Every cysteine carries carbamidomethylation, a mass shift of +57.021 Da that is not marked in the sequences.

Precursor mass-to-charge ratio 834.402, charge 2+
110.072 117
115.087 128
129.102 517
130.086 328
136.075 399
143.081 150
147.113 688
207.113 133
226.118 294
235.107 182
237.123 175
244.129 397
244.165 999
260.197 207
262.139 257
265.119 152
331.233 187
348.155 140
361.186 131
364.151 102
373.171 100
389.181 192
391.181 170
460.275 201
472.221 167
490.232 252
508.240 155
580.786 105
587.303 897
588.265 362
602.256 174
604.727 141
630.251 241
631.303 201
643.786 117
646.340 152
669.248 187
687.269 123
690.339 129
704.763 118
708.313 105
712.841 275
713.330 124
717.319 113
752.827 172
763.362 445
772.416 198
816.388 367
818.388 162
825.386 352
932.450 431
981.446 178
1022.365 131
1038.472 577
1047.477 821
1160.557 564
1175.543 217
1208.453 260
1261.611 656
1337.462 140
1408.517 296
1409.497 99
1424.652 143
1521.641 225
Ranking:
- AATYTIDCGKPVEDK, probability 99%
Mods: only the fixed ones
Calculated monoisotopic mass: 1666.7872 Da
Matched intensity: 56%
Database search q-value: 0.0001
Organism: Marchantia polymorpha
Neutral mass: 1666.789 Da
Stretches of unproven order: G9-K10, P11-V12
Peak annotations:
587.303 → y5
1047.477 → y9
147.113 → y1
1261.611 → y11
1160.557 → y10
129.102 → y1-H2O
763.362 → y13++
932.450 → y8
136.075 → immonium Y
244.129 → b3
825.386 → parent-H2O++
130.086 → y1-NH3
226.118 → b3-H2O
712.841 → y12++
262.139 → y2
490.232 → b5-H2O
631.303 → y11++
772.416 → y7
389.181 → b4-H2O
237.123 → internal TY-CO
752.827 → b14-NH3++
391.181 → y3
508.240 → b5
265.119 → internal TY
143.081 → b2
115.087 → a2
580.786 → y10++
373.171 → y3-H2O
Probable second peptide in the scan: YAEEHGYGDADEAIK/2 at m/z 834.36, with b2 235.107, y2 260.197, y3 331.233, b3 364.151, y4 460.275, b5 630.251, y6 646.340, b6 687.269, y8 818.388, y9 981.446, y10 1038.472, b11 1208.453

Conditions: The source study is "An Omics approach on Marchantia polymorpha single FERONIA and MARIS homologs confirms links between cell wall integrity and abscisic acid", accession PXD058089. The sample comes from Marchantia polymorpha. The protease used was trypsin. Acquired on Q Exactive Plus with HCD.